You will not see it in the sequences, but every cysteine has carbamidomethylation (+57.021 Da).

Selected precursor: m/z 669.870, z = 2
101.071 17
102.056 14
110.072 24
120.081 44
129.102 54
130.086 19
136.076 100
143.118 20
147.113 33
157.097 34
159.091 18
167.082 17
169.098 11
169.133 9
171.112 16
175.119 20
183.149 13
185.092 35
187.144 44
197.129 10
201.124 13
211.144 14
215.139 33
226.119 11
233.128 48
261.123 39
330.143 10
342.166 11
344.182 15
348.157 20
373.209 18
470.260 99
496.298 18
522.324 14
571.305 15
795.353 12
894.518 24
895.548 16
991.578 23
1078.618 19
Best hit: YPSPPLLTPPEK (confident, 99%)
Modifications: none | Formula: C64H99N13O18 | Calculated mass: 1337.7231 Da | Cleavages seen: 7 of 11 | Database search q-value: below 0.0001 | Stretches of unproven order: Y1-P2, P5-L7, P10-E11
Annotated peaks:
y1+ 147.113
y3+ 373.209
y4+ 470.260
y5+ 571.305
y8+ 894.518
y9+ 991.578
y9++ 496.298
y10+ 1078.618
b2+ 261.123
b3+ 348.157
y1-H2O+ 129.102
y1-NH3+ 130.086
b3-H2O+ 330.143
a2+ 233.128
int. PS-CO 157.097
int. PS-H2O 167.082
int. PL-CO 183.149
int. PS 185.092
int. LT-CO 187.144
int. LT-H2O 197.129
int. PL 211.144
int. LT 215.139
immonium E 102.056
immonium Y 136.076

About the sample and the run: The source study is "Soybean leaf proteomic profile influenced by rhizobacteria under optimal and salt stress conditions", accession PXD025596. Species of origin: Glycine max. Proteolysis was carried out with trypsin. Spectra were acquired on Q Exactive HF.